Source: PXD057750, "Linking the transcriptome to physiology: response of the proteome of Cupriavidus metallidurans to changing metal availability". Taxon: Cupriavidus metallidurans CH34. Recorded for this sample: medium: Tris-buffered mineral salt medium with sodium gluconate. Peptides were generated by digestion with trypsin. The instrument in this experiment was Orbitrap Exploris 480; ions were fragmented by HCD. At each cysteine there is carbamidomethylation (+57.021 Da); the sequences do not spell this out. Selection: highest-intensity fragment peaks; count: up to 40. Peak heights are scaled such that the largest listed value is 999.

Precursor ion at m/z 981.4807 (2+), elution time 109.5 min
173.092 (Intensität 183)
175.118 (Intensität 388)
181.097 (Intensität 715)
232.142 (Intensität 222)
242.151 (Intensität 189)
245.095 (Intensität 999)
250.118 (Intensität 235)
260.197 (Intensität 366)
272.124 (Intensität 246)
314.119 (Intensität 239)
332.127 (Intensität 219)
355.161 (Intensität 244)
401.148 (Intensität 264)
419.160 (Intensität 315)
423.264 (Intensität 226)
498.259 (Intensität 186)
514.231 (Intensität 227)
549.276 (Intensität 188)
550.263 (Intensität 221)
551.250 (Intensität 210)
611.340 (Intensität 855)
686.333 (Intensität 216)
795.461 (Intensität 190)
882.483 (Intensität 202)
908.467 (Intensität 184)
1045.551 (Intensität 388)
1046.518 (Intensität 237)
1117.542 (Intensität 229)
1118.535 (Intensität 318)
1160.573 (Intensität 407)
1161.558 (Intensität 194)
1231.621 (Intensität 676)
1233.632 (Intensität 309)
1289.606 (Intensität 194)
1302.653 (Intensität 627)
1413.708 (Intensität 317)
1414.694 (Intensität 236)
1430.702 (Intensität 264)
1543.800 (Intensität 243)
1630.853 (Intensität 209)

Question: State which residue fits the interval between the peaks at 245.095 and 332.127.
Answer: The spacing of 87.032 matches serine (S), whose residue mass is 87.032.

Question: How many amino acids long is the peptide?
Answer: Peptide length = 18 residues.

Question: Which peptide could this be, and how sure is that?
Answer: M[Oxidation]PSSLQAADYSAISTYLK (0.99)

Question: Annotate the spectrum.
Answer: 181.097 -> b2-CH4SO, 242.151 -> int. LQ, 245.095 -> b2, 260.197 -> y2, 272.124 -> int. PSS, 314.119 -> b3-H2O, 332.127 -> b3, 355.161 -> b4-CH4SO, 401.148 -> b4-H2O, 419.160 -> b4, 423.264 -> y3, 514.231 -> b5-H2O, 611.340 -> y5, 795.461 -> y7, 882.483 -> y8, 1045.551 -> y9, 1160.573 -> y10, 1231.621 -> y11, 1302.653 -> y12, 1413.708 -> y13-NH3, 1430.702 -> y13, 1543.800 -> y14, 1630.853 -> y15

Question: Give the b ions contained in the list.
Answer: b2, b3 and b4.

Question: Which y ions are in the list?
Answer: y2, y3, y5, y7, y8, y9, y10, y11, y12, y13, y14 and y15.